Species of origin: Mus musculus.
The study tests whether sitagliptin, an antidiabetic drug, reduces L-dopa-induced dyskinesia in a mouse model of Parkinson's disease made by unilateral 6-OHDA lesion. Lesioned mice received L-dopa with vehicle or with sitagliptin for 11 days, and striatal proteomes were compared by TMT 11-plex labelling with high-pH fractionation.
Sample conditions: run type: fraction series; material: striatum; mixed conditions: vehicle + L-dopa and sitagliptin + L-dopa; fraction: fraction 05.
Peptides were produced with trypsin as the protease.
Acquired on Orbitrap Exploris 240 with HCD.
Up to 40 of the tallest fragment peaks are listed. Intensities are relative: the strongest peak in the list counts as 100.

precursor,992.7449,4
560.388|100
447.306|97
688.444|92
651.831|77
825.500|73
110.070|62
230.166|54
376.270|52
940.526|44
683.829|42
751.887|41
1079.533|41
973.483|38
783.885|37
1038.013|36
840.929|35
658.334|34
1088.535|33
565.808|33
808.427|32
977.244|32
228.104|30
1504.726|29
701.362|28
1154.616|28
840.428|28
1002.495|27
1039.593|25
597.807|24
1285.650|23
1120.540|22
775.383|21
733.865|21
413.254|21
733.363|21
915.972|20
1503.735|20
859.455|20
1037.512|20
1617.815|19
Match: (tmt)-M(ox)MVDK(tmt)DGDVTITNDGATILSMMDVDHQIAK(tmt), 70%; (tmt)-MM(ox)VDK(tmt)DGDVTITNDGATILSMMDVDHQIAK(tmt), 30%
Protein: T-complex protein 1 subunit epsilon (Cct5, P80316); Protein positions: 60-89; Species: Mus musculus; Precursor neutral mass: 3966.950 Da
Peak assignments for the first candidate: y3 560.388, y2 447.306, y4 688.444, y5 825.500, immonium H 110.070, whole tag 230.166, y1 376.270, y6 940.526, b8(2+) 683.829, b10(2+) 783.885, y17(2+) isotope 1038.013, b11(2+) isotope 840.929, b4-64 658.334, y11 isotope 1504.726, y8 1154.616, b11(2+) 840.428, y7 1039.593, b6(2+) 597.807, y9 1285.650, b9(2+) isotope 733.865, y5(2+) 413.254, b9(2+) 733.363, y14(2+) 915.972, y11 1503.735, y17(2+) 1037.512